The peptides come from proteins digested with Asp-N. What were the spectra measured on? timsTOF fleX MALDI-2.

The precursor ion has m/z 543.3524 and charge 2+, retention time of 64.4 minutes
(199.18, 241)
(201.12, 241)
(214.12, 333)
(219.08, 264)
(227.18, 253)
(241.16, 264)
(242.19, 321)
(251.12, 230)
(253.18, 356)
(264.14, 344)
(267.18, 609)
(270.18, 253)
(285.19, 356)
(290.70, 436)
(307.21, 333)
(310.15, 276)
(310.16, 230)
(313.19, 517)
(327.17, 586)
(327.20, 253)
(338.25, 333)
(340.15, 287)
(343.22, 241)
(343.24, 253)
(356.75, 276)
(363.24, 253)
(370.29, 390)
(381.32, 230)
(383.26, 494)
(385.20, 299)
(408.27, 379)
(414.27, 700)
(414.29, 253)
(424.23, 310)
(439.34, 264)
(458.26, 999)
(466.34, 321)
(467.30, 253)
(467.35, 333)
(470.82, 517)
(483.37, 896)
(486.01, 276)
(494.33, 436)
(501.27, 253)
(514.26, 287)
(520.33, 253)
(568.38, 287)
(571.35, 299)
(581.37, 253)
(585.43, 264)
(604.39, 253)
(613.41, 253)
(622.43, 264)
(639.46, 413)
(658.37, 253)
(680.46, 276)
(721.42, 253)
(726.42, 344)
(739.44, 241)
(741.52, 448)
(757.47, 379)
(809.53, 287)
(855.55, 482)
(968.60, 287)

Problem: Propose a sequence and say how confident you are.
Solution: DTKLIKGVIV - almost certain, 98%

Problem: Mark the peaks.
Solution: {"458.26": "b4", "327.17": "b3-H2O", "855.55": "b8", "741.52": "y7", "571.35": "b5", "968.60": "b9", "739.44": "b7-NH3"}

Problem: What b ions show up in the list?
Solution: b4, b5, b8 and b9.